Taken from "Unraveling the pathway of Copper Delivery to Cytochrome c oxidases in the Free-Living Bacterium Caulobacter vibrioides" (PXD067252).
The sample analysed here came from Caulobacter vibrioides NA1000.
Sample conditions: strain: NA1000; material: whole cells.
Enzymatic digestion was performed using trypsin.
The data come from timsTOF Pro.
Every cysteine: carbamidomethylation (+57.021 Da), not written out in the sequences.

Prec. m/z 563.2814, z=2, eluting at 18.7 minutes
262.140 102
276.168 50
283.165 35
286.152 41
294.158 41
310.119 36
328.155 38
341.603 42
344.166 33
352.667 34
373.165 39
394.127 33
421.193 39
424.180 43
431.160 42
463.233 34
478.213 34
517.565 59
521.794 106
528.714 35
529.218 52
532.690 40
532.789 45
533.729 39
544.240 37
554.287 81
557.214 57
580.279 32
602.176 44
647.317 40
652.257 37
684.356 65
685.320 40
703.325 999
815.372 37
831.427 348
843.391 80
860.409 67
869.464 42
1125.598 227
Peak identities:
- y2 +DK, 262.140
- y4 +SE, 478.213
- y7 +PGA, 703.325
- y8 +K, 831.427
- y3-H2O, 373.165
- y7-H2O, 685.320
- precursor-H2O++, 554.287
- int(FK), 276.168
Plausible peptides:
  FFKPGASEDK, very likely
Formula: C52H76N12O16
Precursor error: -1.8 ppm
Bonds covered: 4 of 9
Protein: Purine nucleoside phosphorylase (CCNA_00523, A0A0H3C4W1)
Residues: 192-201
Species: Caulobacter vibrioides
Residues whose order the peaks leave open: P4-A6, S7-E8, D9-K10